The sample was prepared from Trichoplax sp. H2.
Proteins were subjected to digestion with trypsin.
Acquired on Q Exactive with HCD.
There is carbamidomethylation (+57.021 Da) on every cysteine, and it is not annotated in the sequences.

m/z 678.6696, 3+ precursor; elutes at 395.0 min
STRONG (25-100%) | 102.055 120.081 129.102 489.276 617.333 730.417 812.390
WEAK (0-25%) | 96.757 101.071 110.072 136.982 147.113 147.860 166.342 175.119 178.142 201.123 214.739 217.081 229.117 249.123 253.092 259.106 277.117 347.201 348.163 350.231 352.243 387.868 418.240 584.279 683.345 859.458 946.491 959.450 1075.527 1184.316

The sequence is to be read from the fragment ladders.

The uncharged mass of the precursor at m/z 678.6696 (3+) is 2032.987 Da.

y-ion ladder, read starting at the C-terminus, from H2O plus a proton (19.018):
y1 175.119: +156.101 = R
y3 347.201: +172.082 = a gap that may be A + T (this step gives no order)
y4 418.240: +71.039 = A
y5 489.276: +71.036 = A
y6 617.333: +128.057 = Q
y7 730.417: +113.084 = L/I
y8 859.458: +129.041 = E
y9 946.491: +87.033 = S
y10 1075.527: +129.036 = E
The whole peptide (MH+) lies 958.47 above the last y ion, matching a gap of unknown composition

Reading from the N-terminal end, the b series starts at a proton (1.007):
b2 253.092: +252.085 = a gap that may be D + H (this step gives no order)
b ion 584.279: +331.187 = a gap of unknown composition
b ion 683.345: +99.066 = V
b ion 812.390: +129.045 = E
b ion 959.450: +147.060 = F

From these steps alone: {252.085}{331.187}VEFESELQAA{172.082}R. L = Leu or Ile.

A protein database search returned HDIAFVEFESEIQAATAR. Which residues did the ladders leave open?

The gap of 252.085 is HD, calculated 252.086.
The gap of 331.187 is IAF, calculated 331.190.
The gap of 172.082 is TA, calculated 172.085.
Whole peptide: calculated 2032.985 Da, measured 2032.987.

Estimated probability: 0.99
Peak assignments: immonium F 120.081; immonium E 102.055; y6 617.333; b7 812.390; y5 489.276; y7 730.417; y9 946.491; b5 584.279; immonium H 110.072; y4 418.240; y3 347.201; b6 683.345; int(ES) 217.081; int(EF) 277.117; immonium Q 101.071; int(EF-CO) 249.123; y1 175.119; b8 959.450; int(EF-H2O) 259.106; y10 1075.527; b2 253.092; b3-H2O 348.163; y8 859.458; int(DI) 229.117; int(DI-CO) 201.123